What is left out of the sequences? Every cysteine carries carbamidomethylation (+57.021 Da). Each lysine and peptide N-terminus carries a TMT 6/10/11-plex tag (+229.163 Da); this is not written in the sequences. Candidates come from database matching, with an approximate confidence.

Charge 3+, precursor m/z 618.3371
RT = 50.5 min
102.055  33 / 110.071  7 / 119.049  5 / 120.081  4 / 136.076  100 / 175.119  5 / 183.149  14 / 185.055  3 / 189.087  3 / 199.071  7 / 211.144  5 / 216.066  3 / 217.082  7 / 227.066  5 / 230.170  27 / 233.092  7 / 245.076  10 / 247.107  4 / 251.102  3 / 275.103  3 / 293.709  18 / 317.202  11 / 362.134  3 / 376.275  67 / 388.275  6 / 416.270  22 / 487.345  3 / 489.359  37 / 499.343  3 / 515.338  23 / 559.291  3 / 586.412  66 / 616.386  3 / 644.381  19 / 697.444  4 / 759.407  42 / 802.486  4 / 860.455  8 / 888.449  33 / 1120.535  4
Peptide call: SVVEDEYSEPLK
Est. probability: 99%
Molecular formula: C77[13C]8H135N15[15N]2O28
Calculated monoisotopic mass: 1851.9872 Da
Precursor error: +1.2 ppm
Explained intensity: 93%
Bond coverage: 10 of 11
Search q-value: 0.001
Protein: Collagen alpha-1(XII) chain (COL12A1, Q99715)
Position in protein: 1456-1467
Measured neutral mass: 1851.989 Da
Order not shown by the fragments: S8-E9
Fragment matches: 136.076 Y immonium; 376.275 y1; 586.412 y3; 759.407 b5; 489.359 y2; 102.055 E immonium; 888.449 b6; 230.170 cleaved tag; 515.338 b3; 416.270 b2; 644.381 b4; 293.709 y3^2+; 183.149 PL-28 internal; 317.202 b1; 245.076 ED internal; 860.455 a6; 217.082 SE internal; 199.071 SE-18 internal; 233.092 YS-18 internal; 388.275 a2; 227.066 ED-18 internal; 211.144 PL internal; 1120.535 b8-18; 697.444 y4-18; 802.486 y5; 616.386 a4; 251.102 YS internal; 487.345 a3; 189.087 SE-28 internal

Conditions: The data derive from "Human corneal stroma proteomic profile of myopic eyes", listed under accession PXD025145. Species of origin: Homo sapiens. Conditions of this sample: run type: fraction series; material: corneal stroma tissue (surgical lenticule); clinical group: myopia; tmt channels: low myopia (3 pools) and high myopia (3 pools); fraction: fraction 2. Proteins were cut into peptides with trypsin. The fragmentation method was HCD, and the measurements were made on Q Exactive.